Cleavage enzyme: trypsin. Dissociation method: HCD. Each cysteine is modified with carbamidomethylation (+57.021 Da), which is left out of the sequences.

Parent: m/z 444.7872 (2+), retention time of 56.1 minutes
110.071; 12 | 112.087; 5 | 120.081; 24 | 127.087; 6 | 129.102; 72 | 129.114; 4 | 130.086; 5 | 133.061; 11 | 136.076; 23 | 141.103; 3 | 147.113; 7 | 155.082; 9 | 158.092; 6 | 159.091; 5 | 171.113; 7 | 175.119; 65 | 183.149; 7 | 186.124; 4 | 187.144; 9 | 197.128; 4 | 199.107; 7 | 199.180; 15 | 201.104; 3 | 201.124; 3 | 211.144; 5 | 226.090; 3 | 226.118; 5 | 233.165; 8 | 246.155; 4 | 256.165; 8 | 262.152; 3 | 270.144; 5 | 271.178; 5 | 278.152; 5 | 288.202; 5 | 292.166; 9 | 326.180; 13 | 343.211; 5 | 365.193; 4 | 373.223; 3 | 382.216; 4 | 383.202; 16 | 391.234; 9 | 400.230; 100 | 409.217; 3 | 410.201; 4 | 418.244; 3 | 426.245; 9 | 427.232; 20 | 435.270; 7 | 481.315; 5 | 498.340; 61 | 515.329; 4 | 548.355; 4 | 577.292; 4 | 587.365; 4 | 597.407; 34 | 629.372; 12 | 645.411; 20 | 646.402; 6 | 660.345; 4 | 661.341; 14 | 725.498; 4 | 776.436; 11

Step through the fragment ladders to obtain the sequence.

Charge 2+ and m/z 444.7872 put the neutral mass of the precursor at 887.560 Da.

The y ladder begins at 19.018 (water plus a proton) and is read from the C-terminus:
y1 175.119: +156.101 = R
y2 288.202: +113.083 = L/I
y4 498.340: +210.138 = a gap that fits L/I + P (order open)
y5 597.407: +99.067 = V
y6 725.498: +128.091 = K
Gap between the last y ion and the whole peptide (MH+): 163.07 = Y

Stepping through the b ions from the N-terminus, beginning from a proton (1.007):
b2 292.166: +291.159 = a gap that fits K + Y (order open)
b3 391.234: +99.068 = V

Combined: YKV<210.138>LR. These steps give only the mass of each gap. Any L could be I.

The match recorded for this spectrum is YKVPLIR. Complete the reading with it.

The gap of 210.138 is PL, calculated 210.137.
The whole peptide comes to 887.559 Da, against 887.560 measured.

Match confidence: confident
Fragment annotation: [(175.119, "y1"), (288.202, "y2"), (498.340, "y4"), (597.407, "y5"), (725.498, "y6"), (292.166, "b2"), (391.234, "b3"), (158.092, "y1-17"), (271.178, "y2-17"), (481.315, "y4-17"), (373.223, "b3-18"), (112.087, "Imm-R-17"), (129.114, "Imm-R"), (136.076, "Imm-Y")]